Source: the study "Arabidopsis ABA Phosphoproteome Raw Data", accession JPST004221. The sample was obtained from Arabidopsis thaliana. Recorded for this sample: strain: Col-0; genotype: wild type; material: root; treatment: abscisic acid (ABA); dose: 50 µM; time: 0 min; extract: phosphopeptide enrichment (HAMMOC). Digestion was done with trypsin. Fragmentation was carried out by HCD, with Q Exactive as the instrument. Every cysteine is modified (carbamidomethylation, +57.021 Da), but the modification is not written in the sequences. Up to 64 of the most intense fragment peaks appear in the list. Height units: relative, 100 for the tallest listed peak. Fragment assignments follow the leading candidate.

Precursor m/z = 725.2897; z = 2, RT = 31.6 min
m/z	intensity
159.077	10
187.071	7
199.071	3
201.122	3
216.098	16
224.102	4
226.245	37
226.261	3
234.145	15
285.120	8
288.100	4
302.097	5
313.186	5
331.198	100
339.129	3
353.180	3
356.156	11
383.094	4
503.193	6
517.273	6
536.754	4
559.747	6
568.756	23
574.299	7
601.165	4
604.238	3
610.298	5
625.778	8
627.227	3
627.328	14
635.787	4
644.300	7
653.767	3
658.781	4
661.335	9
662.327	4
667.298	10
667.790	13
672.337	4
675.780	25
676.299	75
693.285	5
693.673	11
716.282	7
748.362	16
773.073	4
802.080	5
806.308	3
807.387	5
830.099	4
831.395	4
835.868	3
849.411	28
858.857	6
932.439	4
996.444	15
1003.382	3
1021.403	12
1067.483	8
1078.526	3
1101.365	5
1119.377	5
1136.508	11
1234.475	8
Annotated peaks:
- y2, 234.145
- y3, 331.198
- y4, 517.273
- y5, 574.299
- y6, 661.335
- y7, 748.362
- y8, 849.411
- y9, 996.444
- y10, 1067.483
- y11, 1234.475
- b2, 216.098
- b3, 383.094
- b5, 601.165
- b10, 1119.377
- y3-18, 313.186
- y6-17, 644.300
- y8-18, 831.395
- y11-98, 1136.508
- y11-98^2+, 568.756
- y12-98^2+, 625.778
- b2-17, 199.071
- b3-98, 285.120
- b4-98, 356.156
- b5-98, 503.193
- b6-98, 604.238
- b10-98, 1021.403
- b10-18, 1101.365
- p-98^2+, 676.299
- p-18^2+, 716.282
Best match: TNS[+79.9663]AM[+15.9949]TSSGWPSK (0.99)
Mods: phosphorylation on S3 and oxidation on M5
Share of listed intensity explained: 64%
Bond coverage: 10 of 12
Stretches of unproven order: T1-N2, S12-K13